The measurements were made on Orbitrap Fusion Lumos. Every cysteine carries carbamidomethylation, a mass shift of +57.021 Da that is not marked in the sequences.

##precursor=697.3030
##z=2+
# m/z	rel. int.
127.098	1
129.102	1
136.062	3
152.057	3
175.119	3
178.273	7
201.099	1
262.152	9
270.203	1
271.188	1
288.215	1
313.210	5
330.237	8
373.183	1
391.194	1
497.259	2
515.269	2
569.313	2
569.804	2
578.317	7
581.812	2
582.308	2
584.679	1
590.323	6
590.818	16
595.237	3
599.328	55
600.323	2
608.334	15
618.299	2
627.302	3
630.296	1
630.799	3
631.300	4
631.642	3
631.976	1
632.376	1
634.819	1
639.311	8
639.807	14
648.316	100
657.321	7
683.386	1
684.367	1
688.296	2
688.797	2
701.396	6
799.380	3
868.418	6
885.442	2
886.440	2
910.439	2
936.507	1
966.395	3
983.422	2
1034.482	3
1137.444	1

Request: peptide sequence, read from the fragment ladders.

Since the precursor at m/z 697.3030 has charge 2+, its neutral mass is 1392.591 Da.

Stepping through the y ions from the C-terminus, beginning from water plus a proton (19.018):
y1 175.119: +156.101 = R
y2 262.152: +87.033 = S
y3 391.194: +129.042 = E
y5 632.376: +241.182 = a gap that fits K + L/I (order open)
y6 799.380: +167.004 = S(+79.97)
Going from the last y ion to the whole peptide (MH+): 594.22 = a gap of unknown composition

b ladder as read from the N-terminus, with a proton (1.007) as the base:
b2 313.210: +312.203 = tentatively R + R
b ion 595.237: +282.027 = a gap of unknown composition

These steps get as far as [gap 312.203][gap 282.027]S[Phospho][gap 241.182]ESR, leaving the gaps open.

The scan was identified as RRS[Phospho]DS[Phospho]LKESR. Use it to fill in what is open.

RR accounts for the 312.203 gap (calc. 312.202).
S[Phospho]D accounts for the 282.027 gap (calc. 282.025).
LK accounts for the 241.182 gap (calc. 241.179).
Whole peptide: calculated 1392.591 Da, measured 1392.591.

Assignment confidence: 0.99
Peaks accounted for:
648.316 p-H3PO4²⁺
262.152 y2
701.396 y6-H3PO4
313.210 b2
799.380 y6
175.119 y1
1034.482 b8-H3PO4
595.237 b4
688.797 p-NH3²⁺
688.296 p-H2O²⁺
983.422 y8-H3PO4
497.259 b4-H3PO4
391.194 y3
373.183 y3-H2O
632.376 y5